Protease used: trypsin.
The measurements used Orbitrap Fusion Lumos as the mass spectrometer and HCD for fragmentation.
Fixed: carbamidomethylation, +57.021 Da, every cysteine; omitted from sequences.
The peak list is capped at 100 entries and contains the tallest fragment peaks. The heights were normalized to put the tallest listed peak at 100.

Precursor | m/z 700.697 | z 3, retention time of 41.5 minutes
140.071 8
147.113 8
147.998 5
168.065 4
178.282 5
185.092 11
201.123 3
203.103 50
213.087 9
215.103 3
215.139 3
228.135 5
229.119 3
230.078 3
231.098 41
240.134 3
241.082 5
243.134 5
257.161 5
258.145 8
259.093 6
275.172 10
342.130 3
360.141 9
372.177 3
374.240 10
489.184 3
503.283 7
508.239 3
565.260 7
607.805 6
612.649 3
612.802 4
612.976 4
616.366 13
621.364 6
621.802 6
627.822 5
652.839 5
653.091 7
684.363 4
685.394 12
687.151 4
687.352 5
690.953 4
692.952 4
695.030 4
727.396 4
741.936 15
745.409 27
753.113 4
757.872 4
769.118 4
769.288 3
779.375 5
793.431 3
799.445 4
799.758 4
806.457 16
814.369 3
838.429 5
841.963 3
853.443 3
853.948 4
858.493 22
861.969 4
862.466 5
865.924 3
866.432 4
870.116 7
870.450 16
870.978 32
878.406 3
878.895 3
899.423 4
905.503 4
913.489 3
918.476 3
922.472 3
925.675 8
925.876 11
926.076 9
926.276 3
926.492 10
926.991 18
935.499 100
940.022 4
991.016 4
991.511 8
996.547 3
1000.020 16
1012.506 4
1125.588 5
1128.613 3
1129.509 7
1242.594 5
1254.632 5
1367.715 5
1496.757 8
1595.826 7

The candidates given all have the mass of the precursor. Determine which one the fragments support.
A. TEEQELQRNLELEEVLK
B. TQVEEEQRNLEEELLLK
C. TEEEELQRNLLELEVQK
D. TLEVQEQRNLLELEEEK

Choose C, TEEEELQRNLLELEVQK.

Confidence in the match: 99%
Interpreted peaks:
m/z 147.113: y(1)
m/z 275.172: y(2)
m/z 374.240: y(3)
m/z 503.283: y(4)
m/z 616.366: y(5)
m/z 745.409: y(6)
m/z 858.493: y(7)
m/z 621.364: y(10)²⁺
m/z 685.394: y(11)²⁺
m/z 741.936: y(12)²⁺
m/z 806.457: y(13)²⁺
m/z 870.978: y(14)²⁺
m/z 935.499: y(15)²⁺
m/z 1000.020: y(16)²⁺
m/z 231.098: b(2)
m/z 360.141: b(3)
m/z 489.184: b(4)
m/z 508.239: b(8)²⁺
m/z 1129.509: b(9)
m/z 565.260: b(9)²⁺
m/z 1242.594: b(10)
m/z 621.802: b(10)²⁺
m/z 257.161: y(2)-H2O
m/z 258.145: y(2)-NH3
m/z 727.396: y(6)-H2O
m/z 861.969: y(14)-H2O²⁺
m/z 862.466: y(14)-NH3²⁺
m/z 926.492: y(15)-H2O²⁺
m/z 926.991: y(15)-NH3²⁺
m/z 991.016: y(16)-H2O²⁺
m/z 991.511: y(16)-NH3²⁺
m/z 213.087: b(2)-H2O
m/z 342.130: b(3)-H2O
m/z 612.802: b(10)-H2O²⁺
m/z 203.103: a(2)
m/z 695.030: p-NH3³⁺
m/z 201.123: internal EV-CO
m/z 215.139: internal EL-CO
m/z 228.135: internal NL
m/z 229.119: internal EV
m/z 241.082: internal EE-H2O
m/z 243.134: internal EL
m/z 259.093: internal EE
m/z 372.177: internal EEL